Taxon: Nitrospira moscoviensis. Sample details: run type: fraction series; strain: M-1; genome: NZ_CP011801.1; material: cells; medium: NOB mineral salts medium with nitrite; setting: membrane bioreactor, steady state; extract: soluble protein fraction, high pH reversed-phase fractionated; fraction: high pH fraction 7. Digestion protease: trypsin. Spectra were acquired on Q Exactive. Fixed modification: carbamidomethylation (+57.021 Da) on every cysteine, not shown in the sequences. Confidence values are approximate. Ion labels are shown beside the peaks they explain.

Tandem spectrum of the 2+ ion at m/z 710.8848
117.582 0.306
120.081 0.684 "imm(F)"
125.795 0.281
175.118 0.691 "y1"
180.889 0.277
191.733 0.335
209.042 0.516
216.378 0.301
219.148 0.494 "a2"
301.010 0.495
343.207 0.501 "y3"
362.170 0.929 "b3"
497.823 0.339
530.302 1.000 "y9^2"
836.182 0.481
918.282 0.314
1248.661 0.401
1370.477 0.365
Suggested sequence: VFDLYANVRPAR
Chance of being right: 0.90
Not ruled out: n/a
Molecular formula: C65H101N19O17
Monoisotopic mass: 1419.7623 Da
Error: -5.1 ppm
Intensity explained: 49%
Bond coverage: 3 of 11
Protein match: Isocitrate dehydrogenase [NAD] catalytic subunit 5, mitochondrial (IDH, A0A0K2GFJ5)
Protein positions: 89-100
Organism: Nitrospira moscoviensis